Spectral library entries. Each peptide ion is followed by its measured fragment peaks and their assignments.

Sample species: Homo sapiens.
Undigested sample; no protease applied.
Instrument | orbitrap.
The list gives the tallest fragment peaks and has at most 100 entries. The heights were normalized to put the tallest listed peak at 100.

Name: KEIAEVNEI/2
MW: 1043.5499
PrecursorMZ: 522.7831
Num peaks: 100
74.060 11
84.011 1
84.017 2
84.045 10 imm E-H2O
84.082 22 imm K-NH3
86.097 68 imm L/I
87.056 9 imm N
88.040 2
101.072 7
101.108 3 a1
102.056 18 imm E
110.072 8
120.081 6
129.103 31
132.102 41 y1
136.076 17
155.118 2
166.086 4
181.097 2
183.113 1
189.086 1
193.098 2
197.129 8
199.107 2
200.140 6
201.087 2
214.118 4
215.140 3
216.099 3
217.082 2
218.039 3
225.124 1
226.084 6
228.134 2
229.117 2
237.124 100
240.134 5 b2-H2O
243.135 20 y2-H2O
244.094 11
245.075 2
258.144 5 b2
261.145 1 y2
265.118 13
279.097 6
282.145 3 int(AEV-H2O)
294.146 4
294.182 6
300.155 3 int(AEV)
312.156 1
312.688 2
314.172 2 int(EIA)
326.135 3
332.686 4
339.166 1
340.152 2
343.160 3 int(EVN)
343.200 1
353.181 3
358.162 3 y3-NH3
365.220 3
371.236 8
372.191 2
375.188 2 y3
379.163 3
380.144 7
383.197 4
397.171 5
411.231 2
425.717 1
442.266 6 b4
443.722 2
451.228 2
466.269 2
468.208 6
476.205 2
482.263 2
486.214 2
491.264 4
499.288 6
504.241 1
517.298 1
553.298 1 b5-H2O
567.313 3
568.399 1
569.402 2
571.311 26 b5
642.385 3 a6
652.369 2 b6-H2O
664.368 34
670.382 19 b6
767.392 6 b7-NH3
779.393 14
784.422 16 b7
800.246 2
801.413 2
815.359 2
895.459 2 b8-H2O
896.434 3 b8-NH3
913.474 18 b8
914.447 5
Chance of being right: 99%

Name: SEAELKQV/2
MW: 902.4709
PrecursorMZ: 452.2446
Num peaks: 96
70.066 6
72.082 28 imm V
74.061 3
84.045 8 imm E-H2O
84.082 31 imm K-NH3
86.097 23 imm L/I
87.056 3
90.056 2
101.071 11 imm Q
101.108 1 imm K
102.056 10 imm E
110.072 11
118.087 12 y1
120.081 5
122.081 1
126.055 10
129.103 68
132.102 2
136.076 2
144.065 4
153.066 1
154.050 22
155.082 2
171.077 25
172.061 3
173.092 9 int(EA-CO)
175.108 1
183.078 2 int(EA-H2O)
183.112 1
183.150 1
189.088 100 a2
195.113 1
199.071 3 b2-H2O
201.087 18 int(EA)
207.135 1
216.099 1
217.082 85 b2
217.812 3
222.123 1
223.167 1
228.135 8 y2-H2O
229.119 10 y2-NH3
239.150 2
240.135 2
242.187 24 int(LK)
246.145 11 y2
257.161 2 int(KQ)
270.108 3 b3-H2O
275.176 1
288.119 11 b3
314.173 9 int(AEL)
339.205 3
352.236 1
353.218 3
357.213 3 y3-NH3
370.244 5 int(LKQ)
374.240 16 y3
375.135 1
388.725 1
399.151 2 b4-H2O
402.732 2
403.145 2
417.163 6 b4
429.745 1
438.259 7
442.266 7 int(AELK)
459.291 1
470.298 5 y4-NH3
481.278 2
487.326 15 y4
490.241 1
499.288 4 int(ELKQ)
502.255 2 a5
512.231 2 b5-H2O
526.256 1
530.249 2 b5
552.315 7
553.305 2
558.337 5
570.325 22
581.334 2
598.356 4 y5-H2O
599.345 2 y5-NH3
616.367 7 y5
648.349 5
651.393 1
669.385 4
670.382 10 y6-NH3
676.341 5
681.359 1
686.391 5
687.404 30 y6
747.410 2
767.437 2
768.392 1 b7-H2O
786.397 4 b7
Chance of being right: 99%